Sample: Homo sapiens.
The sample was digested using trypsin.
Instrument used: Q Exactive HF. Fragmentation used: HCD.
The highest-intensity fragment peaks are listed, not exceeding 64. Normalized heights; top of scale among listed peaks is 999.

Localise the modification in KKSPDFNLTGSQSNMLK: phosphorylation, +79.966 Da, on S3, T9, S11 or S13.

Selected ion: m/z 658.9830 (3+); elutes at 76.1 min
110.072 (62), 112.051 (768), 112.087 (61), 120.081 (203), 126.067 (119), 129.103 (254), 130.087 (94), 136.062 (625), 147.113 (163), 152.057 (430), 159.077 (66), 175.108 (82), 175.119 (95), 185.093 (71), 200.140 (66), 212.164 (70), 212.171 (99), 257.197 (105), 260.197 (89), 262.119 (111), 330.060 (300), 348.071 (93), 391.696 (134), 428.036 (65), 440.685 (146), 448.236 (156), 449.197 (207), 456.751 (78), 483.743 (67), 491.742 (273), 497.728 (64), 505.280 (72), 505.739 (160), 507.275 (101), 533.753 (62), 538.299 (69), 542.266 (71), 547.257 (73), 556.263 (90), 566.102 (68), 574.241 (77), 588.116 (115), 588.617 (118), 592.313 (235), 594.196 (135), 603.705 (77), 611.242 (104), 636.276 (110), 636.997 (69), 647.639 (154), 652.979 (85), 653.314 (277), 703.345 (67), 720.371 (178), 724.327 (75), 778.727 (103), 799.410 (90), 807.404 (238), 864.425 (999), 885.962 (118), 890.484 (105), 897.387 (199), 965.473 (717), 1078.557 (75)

S3 is the site: KKS[Phospho]PDFNLTGSQSNMLK. It is S3, and not T9, that fits b7++ at 449.197, b7 at 897.387 and y9 at 965.473. Ion(s) y7 at 807.404, y8 at 864.425 and y9 at 965.473: match for S3, no match for S11. The fragment evidence, y7 at 807.404, y8 at 864.425 and y9 at 965.473, agrees with S3 but not with S13.

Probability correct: 99%
Peak assignments: 147.113 is y1; 260.197 is y2; 505.280 is y4; 592.313 is y5; 720.371 is y6; 807.404 is y7; 864.425 is y8; 965.473 is y9; 1078.557 is y10; 257.197 is b2; 129.103 is b2++; 636.276 is b5; 897.387 is b7; 449.197 is b7++; 505.739 is b8++; 556.263 is b9++; 130.087 is y1-NH3; 703.345 is y6-NH3; 538.299 is b5-H3PO4; 799.410 is b7-H3PO4; 440.685 is b7-NH3++; 456.751 is b8-H3PO4++; 507.275 is b9-H3PO4++; 547.257 is b9-H2O++; 652.979 is precursor-H2O+++; 653.314 is precursor-NH3+++; 159.077 is int. TG; 262.119 is int. FN; 120.081 is imm F